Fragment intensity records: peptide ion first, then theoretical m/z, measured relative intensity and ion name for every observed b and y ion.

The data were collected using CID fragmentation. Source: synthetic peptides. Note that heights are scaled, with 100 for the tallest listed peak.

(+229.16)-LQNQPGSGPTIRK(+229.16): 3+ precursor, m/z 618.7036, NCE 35
188.6415 2 y1++
323.2341 5 y3++
343.2543 33 b1+
373.7579 1 y4++
376.2757 25 y1+
422.2843 9 y5++
450.7950 12 y6++
471.3128 32 b2+
494.3111 7 y7++
522.8218 5 y8++
532.3768 4 y2+
571.3481 100 y9++
585.3558 26 b3+
635.3774 13 y10++
645.4609 2 y3+
692.3989 55 y11++
713.4144 73 b4+
739.9175 14 b12++
746.5086 3 y4+
756.4282 61 y12++
810.4671 2 b5+
843.5613 5 y5+
867.4886 6 b6+
900.5828 4 y6+
954.5206 13 b7+
987.6149 4 y7+
1011.5421 10 b8+
1044.6364 2 y8+
1141.6891 22 y9+
1209.6425 2 b10+
1322.7266 1 b11+
1383.7905 1 y11+

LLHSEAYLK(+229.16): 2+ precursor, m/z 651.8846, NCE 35
364.2343 20 b3+
376.2757 58 y1+
451.2664 8 b4+
464.2504 1 b8++
470.2711 2 y6++
489.3598 44 y2+
538.8005 100 y7++
580.3090 22 b5+
595.3425 13 y8++
723.4603 39 y4+
814.4094 25 b7+
852.5028 21 y5+
927.4935 29 b8+
939.5349 41 y6+
1076.5938 3 y7+

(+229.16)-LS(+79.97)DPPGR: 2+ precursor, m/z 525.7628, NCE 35
343.2543 2 b1+
426.2459 100 y4+
510.2526 3 b2+
541.2729 1 y5+
625.2796 68 b3+

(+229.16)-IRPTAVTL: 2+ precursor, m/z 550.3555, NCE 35
233.1496 21 y2+
332.2180 7 y3+
349.2315 11 b4++
384.7501 38 b5++
434.2843 76 b6++
484.8082 100 b7++
499.3554 7 b2+
601.3555 6 y6+
697.4558 3 b4+
768.4929 21 b5+
867.5613 42 b6+
968.6090 5 b7+

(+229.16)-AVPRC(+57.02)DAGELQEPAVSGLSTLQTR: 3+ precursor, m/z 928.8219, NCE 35
301.2073 3 b1+
327.2184 1 b4++
400.2757 11 b2+
404.2252 1 y3+
464.7473 42 b6++
481.7669 2 y9++
497.3285 1 b3+
500.2658 3 b7++
517.3093 2 y4+
528.7766 4 b8++
531.3011 2 y10++
593.2979 34 b9++
615.3461 15 y12++
618.3569 10 y5+
649.8398 13 b10++
679.8674 1 y13++
705.3890 19 y6+
713.8691 44 b11++
743.8966 3 y14++
778.3904 97 b12++
800.4387 1 y15++
813.4603 6 b5+
818.4730 7 y7+
826.9168 18 b13++
862.4354 47 b14++
864.9600 63 y16++
875.4945 44 y8+
893.4707 48 y17++
911.9696 34 b15++
955.4856 11 b16++
962.5266 49 y9+
983.9963 10 b17++
986.5027 2 y19++
999.5243 2 b7+
1040.5383 8 b18++
1056.5458 3 b8+
1061.5950 21 y10+
1066.5181 3 y20++
1084.0543 3 b19++
1132.6321 8 y11+
1134.5782 2 b20++
1144.5686 2 y21++
1185.5884 11 b9+
1191.1202 6 b21++
1193.0950 18 y22++
1229.6848 100 y12+
1242.6292 4 y23++
1255.1495 7 b22++
1298.6725 8 b10+
1305.6733 11 b23++
1358.7274 16 y13+
1426.7310 9 b11+
1486.7860 3 y14+
1555.7736 25 b12+
1599.8701 9 y15+
1856.9712 15 y18+

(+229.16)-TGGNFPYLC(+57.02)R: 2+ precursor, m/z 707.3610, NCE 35
331.2179 34 b1+
335.1496 14 y2+
388.2393 18 b2+
445.2608 17 b3+
448.2337 11 y3+
485.2342 2 y7++
513.7449 5 y8++
542.2557 3 y9++
559.3038 100 b4+
611.2970 10 y4+
803.4249 8 b6+
855.4182 33 y6+
966.4882 87 b7+
969.4611 17 y7+
1026.4825 18 y8+
1079.5723 86 b8+
1083.5040 90 y9+
1239.6029 50 b9+

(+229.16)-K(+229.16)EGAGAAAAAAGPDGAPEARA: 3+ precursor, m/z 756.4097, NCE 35
246.1561 1 y2+
317.1932 5 y3+
358.7390 3 b2++
422.7683 1 b4++
442.2170 7 y9++
451.2790 3 b5++
470.7278 3 y10++
486.7976 8 b6++
506.2463 2 y11++
522.3161 27 b7++
541.7649 1 y12++
543.2885 17 y5+
557.8347 46 b8++
587.4281 2 b1+
593.3532 73 b9++
612.8020 4 y14++
614.3256 6 y6+
628.8718 100 b10++
648.3206 5 y15++
664.3903 89 b11++
671.3471 30 y7+
683.8391 3 y16++
692.9011 74 b12++
712.3499 11 y17++
716.4707 4 b2+
741.4275 3 b13++
747.8684 1 y18++
773.4922 3 b3+
786.3741 6 y8+
798.9409 28 b14++
827.4517 8 b15++
844.5293 2 b4+
862.9702 20 b16++
883.4268 33 y9+
901.5507 1 b5+
940.4483 44 y10+
972.5878 2 b6+
976.0179 8 b18++
1011.4854 23 y11+
1043.6250 3 b7+
1082.5225 12 y12+
1114.6621 3 b8+
1153.5596 6 y13+
1185.6992 4 b9+
1224.5967 3 y14+
1256.7363 3 b10+
1295.6339 1 y15+
1327.7734 2 b11+
1384.7949 3 b12+

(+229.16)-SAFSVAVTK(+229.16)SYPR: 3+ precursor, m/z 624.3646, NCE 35
272.1717 23 y2+
317.2022 8 b1+
388.2393 19 b2+
435.2350 19 y3+
440.2661 15 y5++
490.7899 17 y6++
522.2671 25 y4+
535.3077 27 b3+
540.3242 31 y7++
575.8427 27 y8++
668.8929 25 y10++
675.4133 56 b9++
718.9293 100 b10++
721.4082 33 b5+
742.4271 17 y11++
777.9457 75 y12++
792.4453 60 b6+
800.4610 67 b11++
848.9874 52 b12++
879.5250 15 y5+
891.5137 17 b7+
980.5726 19 y6+
992.5614 4 b8+
1079.6411 10 y7+
1150.6782 10 y8+

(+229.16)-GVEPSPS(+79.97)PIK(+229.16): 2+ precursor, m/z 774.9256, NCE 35
287.1917 2 b1+
376.2757 25 y1+
386.2601 9 b2+
469.2515 3 y6++
489.3598 2 y2+
515.3027 53 b3+
517.7779 17 y7++
582.2992 1 y8++
586.4125 100 y3+
612.3555 2 b4+
699.3875 28 b5+
753.4109 14 y4+
796.4402 5 b6+
850.4637 12 y5+
937.4957 12 y6+
963.4386 4 b7+
1034.5485 16 y7+
1173.5754 13 b9+

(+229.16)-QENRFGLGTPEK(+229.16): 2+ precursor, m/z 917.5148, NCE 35
358.2288 11 b1+
376.2757 66 y1+
487.2714 23 b2+
505.3183 5 y2+
537.7983 6 b7++
566.3090 4 b8++
601.3143 16 b3+
602.3711 100 y3+
617.3613 16 y9++
665.3593 14 b10++
674.3828 91 y10++
703.4188 18 y4+
729.8806 70 b11++
738.9041 35 y11++
757.4154 20 b4+
760.4402 34 y5+
873.5243 46 y6+
904.4838 6 b5+
930.5458 23 y7+
961.5053 9 b6+
1074.5894 27 b7+
1077.6141 33 y8+
1131.6108 10 b8+
1232.6584 42 b9+
1233.7153 33 y9+
1329.7113 3 b10+
1347.7582 25 y10+
1458.7539 49 b11+
1476.8008 29 y11+